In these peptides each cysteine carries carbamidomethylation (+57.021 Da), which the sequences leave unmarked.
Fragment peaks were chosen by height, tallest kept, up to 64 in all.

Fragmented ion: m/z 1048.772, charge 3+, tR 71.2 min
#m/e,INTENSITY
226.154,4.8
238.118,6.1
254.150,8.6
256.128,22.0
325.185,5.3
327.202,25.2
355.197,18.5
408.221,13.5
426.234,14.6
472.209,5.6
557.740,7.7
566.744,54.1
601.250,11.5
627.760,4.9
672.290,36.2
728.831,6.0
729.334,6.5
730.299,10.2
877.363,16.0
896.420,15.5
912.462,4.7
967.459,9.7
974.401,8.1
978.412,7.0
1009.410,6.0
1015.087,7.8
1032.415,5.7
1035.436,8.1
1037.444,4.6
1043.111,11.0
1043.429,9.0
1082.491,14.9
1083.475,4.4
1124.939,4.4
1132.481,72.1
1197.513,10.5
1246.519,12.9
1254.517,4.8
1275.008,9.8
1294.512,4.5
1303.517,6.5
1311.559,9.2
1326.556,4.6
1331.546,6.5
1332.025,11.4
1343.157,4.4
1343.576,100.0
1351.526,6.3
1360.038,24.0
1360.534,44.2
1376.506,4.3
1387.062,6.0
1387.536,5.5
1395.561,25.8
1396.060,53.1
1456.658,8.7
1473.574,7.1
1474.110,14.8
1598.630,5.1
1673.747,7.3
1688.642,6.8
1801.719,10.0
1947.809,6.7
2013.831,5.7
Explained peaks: y3 = 472.209, y4 = 601.250, y5 = 730.299, y6 = 877.363, y7 = 978.412, y8 = 1035.436, y9 = 1132.481, y9++ = 566.744, y10 = 1246.519, y11 = 1343.576, y11++ = 672.290, y12 = 1456.658, y12++ = 728.831, y17 = 1947.809, y17++ = 974.401, y20++ = 1124.939, y27++ = 1331.546, y28++ = 1360.038, y29++ = 1395.561, y31++ = 1473.574, y32+++ = 1015.087, b3 = 256.128, b4 = 355.197, b5 = 426.234, b13 = 896.420, b14 = 967.459, b15 = 1082.491, b16 = 1197.513, b17 = 1254.517, b18 = 1311.559, b21 = 1688.642, b22 = 1801.719, y9-H2O++ = 557.740, y11-NH3 = 1326.556, y26-NH3++ = 1294.512, y28-NH3++ = 1351.526, y29-NH3++ = 1387.062, b3-H2O = 238.118, b5-H2O = 408.221, a4 = 327.202, parent-NH3+++ = 1043.111, internal PGV = 254.150, internal LPN = 325.185, y12++ isotope = 729.334, y28++ isotope = 1360.534, y29++ isotope = 1396.060
Proposed peptide: TPGVAGGGGGGGAADDGGCGCLPNPGTFEECHR (98%)
Mods: only the fixed ones; Protein: Translocase of outer mitochondrial membrane 40 (A0A8C2M1E3); Species: Cricetulus griseus; Residues whose order the peaks leave open: G7-A13, C19-C21, C31-R33

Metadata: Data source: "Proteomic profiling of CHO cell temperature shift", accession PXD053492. Biological source: Cricetulus griseus. The sample: strain: CHO-K1 (monoclonal antibody producing); material: cells; medium: SFM-II; treatment: 37 °C (no shift). The protease here was trypsin. Data were collected with HCD fragmentation on Orbitrap Eclipse.